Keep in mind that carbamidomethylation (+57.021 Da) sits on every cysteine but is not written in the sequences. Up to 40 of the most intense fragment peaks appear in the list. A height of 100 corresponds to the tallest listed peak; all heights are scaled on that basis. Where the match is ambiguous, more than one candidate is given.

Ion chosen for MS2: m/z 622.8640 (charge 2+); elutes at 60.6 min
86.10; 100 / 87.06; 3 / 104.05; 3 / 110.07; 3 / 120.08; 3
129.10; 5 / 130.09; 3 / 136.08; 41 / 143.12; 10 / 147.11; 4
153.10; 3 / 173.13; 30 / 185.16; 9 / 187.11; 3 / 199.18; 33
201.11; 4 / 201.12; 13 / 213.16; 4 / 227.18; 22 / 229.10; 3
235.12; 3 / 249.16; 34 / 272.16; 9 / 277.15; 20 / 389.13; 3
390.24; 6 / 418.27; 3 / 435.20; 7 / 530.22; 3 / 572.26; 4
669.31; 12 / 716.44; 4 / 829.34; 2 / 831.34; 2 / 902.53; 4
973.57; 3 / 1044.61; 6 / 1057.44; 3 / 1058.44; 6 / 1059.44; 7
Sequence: SIAASVNALSLAK
Confidence: 99%
Mods: none; Molecular formula: C54H97N15O18; Theoretical neutral mass: 1243.7136 Da; Error: -0.1 ppm; Protein match: Heat-inducible transcription repressor HrcA (hrcA, A0A496JGG0); Protein positions: 175-187; Organism: Helicobacter pylori; Precursor neutral mass: 1243.713 Da; Stretches of unproven order: S1-I2, S5-V6, N7-L9, S10-A12
Peak labels: 147.11 (y1); 418.27 (y4); 716.44 (y7); 902.53 (y9); 973.57 (y10); 1044.61 (y11); 201.12 (b2); 272.16 (b3); 129.10 (y1-H2O); 130.09 (y1-NH3); 173.13 (a2); 187.11 (int SV); 86.10 (Imm-L/I); 87.06 (Imm-N)

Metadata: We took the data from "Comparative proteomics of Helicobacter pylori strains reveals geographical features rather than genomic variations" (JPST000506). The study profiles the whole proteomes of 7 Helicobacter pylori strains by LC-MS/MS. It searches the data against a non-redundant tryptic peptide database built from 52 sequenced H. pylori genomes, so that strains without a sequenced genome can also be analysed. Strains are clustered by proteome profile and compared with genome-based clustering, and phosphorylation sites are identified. Proteins were subjected to digestion with trypsin.